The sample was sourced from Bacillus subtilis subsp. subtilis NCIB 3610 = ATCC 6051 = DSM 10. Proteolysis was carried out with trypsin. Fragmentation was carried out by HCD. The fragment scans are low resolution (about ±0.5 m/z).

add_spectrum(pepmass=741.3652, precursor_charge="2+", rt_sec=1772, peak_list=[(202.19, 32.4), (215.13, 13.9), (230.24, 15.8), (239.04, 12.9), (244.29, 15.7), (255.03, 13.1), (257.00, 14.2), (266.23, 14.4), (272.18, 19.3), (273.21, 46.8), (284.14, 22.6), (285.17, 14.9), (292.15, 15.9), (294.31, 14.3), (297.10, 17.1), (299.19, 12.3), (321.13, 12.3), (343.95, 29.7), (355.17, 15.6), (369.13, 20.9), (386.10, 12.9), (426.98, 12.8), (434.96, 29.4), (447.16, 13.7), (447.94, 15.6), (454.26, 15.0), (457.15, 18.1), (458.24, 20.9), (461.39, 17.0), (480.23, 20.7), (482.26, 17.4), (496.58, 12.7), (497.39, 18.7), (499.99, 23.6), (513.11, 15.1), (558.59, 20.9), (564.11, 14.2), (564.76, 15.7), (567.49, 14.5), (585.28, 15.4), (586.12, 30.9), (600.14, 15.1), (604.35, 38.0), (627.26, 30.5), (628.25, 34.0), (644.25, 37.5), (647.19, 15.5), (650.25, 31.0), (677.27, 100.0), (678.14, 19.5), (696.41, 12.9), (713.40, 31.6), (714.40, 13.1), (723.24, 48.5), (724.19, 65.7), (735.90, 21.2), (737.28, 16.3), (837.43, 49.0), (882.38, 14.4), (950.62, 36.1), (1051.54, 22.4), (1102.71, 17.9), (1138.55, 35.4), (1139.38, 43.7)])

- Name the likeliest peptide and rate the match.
    NSAASTLTTAEYPR	almost certain, 99%

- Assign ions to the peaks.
  202.19 = b2+ | 255.03 = b3-H2O+ | 272.18 = y2+ | 273.21 = b3+ | 343.95 = b4+ | 564.11 = y4+ | 627.26 = b7-H2O+ | 837.43 = y7+ | 950.62 = y8+ | 1051.54 = y9+ | 1138.55 = y10+

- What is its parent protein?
  2-dehydro-3-deoxygluconokinase (kdgK, P50845), residues 110 to 123.

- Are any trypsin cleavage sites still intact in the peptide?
  There are none.

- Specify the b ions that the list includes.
  b2, b3 and b4.